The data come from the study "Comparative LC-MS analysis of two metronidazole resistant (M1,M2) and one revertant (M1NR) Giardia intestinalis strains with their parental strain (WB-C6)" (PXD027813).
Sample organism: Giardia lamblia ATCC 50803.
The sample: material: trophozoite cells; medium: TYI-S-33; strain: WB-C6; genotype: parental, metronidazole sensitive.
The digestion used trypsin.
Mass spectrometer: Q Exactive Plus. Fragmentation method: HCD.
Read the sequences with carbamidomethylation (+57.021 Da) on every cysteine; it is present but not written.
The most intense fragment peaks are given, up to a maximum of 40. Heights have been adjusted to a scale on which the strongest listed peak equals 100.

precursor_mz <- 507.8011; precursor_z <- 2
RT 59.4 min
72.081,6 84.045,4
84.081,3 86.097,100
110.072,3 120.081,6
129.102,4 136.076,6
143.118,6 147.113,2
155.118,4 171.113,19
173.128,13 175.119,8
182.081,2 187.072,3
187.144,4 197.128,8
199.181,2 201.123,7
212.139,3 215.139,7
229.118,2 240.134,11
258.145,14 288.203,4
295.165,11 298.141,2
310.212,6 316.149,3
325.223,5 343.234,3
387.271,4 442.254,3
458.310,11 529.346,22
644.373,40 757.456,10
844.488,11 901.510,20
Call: LGSLDAAVLR, 99%
Calculated monoisotopic mass: 1013.5869 Da; Matched intensity: 80%; Bond coverage: 9 of 9; Neutral mass: 1013.588 Da; Residues whose order the peaks leave open: none
Ion assignments: 175.119 -> y1+; 288.203 -> y2+; 387.271 -> y3+; 458.310 -> y4+; 529.346 -> y5+; 644.373 -> y6+; 757.456 -> y7+; 844.488 -> y8+; 901.510 -> y9+; 171.113 -> b2+; 258.145 -> b3+; 442.254 -> y9-H2O++; 240.134 -> b3-H2O+; 143.118 -> a2+; 173.128 -> SL-CO internal; 187.072 -> DA internal; 201.123 -> SL internal; 229.118 -> LD internal; 298.141 -> SLD-H2O internal; 316.149 -> SLD internal; 72.081 -> imm. V; 86.097 -> imm. L/I